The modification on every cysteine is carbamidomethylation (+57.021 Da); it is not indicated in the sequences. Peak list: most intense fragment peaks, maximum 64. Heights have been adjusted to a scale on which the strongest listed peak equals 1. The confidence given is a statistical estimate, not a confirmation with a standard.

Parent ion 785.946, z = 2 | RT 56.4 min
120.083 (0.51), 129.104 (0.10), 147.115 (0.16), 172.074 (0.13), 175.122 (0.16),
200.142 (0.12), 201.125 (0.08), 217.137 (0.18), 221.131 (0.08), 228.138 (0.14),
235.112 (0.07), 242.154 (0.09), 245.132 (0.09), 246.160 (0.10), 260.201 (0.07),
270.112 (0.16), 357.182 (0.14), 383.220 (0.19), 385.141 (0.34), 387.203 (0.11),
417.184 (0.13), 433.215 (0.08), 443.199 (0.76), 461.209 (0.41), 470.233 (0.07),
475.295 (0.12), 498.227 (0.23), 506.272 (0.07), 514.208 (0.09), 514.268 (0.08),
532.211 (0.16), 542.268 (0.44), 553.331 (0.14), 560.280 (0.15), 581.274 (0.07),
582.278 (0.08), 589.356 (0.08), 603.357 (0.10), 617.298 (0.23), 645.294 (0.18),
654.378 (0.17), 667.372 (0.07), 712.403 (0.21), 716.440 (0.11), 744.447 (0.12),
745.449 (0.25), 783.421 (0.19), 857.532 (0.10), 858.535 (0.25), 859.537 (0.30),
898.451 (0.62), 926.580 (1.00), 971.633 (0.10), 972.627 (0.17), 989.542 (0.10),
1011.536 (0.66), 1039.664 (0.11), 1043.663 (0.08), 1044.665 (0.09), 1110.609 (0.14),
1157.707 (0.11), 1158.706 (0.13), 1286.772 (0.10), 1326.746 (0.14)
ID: FPGDDIPIIQGSALK, good
Modified residues: none; Theoretical neutral mass: 1569.8403 Da; Share of listed intensity explained: 36%; Backbone bonds with an ion: 10 of 14; Protein match: Elongation factor Tu (tuf, A0A1D2KGU1); Position in protein: 163-177; Neutral mass: 1569.877 Da; Peptide ends: one end was not made by the enzyme
Labelled peaks: {"y(1)": 147.115, "y(2)": 260.201, "y(5)": 475.295, "y(6)": 603.357, "y(7)": 716.440, "y(9)": 926.580, "y(10)": 1039.664, "y(13)": 1326.746, "y(14)^2+": 712.403, "b(2)": 245.132, "b(4)": 417.184, "b(5)": 532.211, "b(6)": 645.294, "y(1)-H2O": 129.104, "a(2)": 217.137, "a(6)": 617.298, "internal PGD": 270.112, "internal PGDD": 385.141, "internal PGDDI": 498.227, "F immonium": 120.083}

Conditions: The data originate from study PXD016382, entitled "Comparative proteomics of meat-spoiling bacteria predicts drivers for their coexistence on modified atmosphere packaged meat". Sample conditions: material: bacterial cells; medium: meat simulation medium; time: exponential growth phase. The protease used was trypsin. Data were collected with HCD fragmentation on Q Exactive HF-X.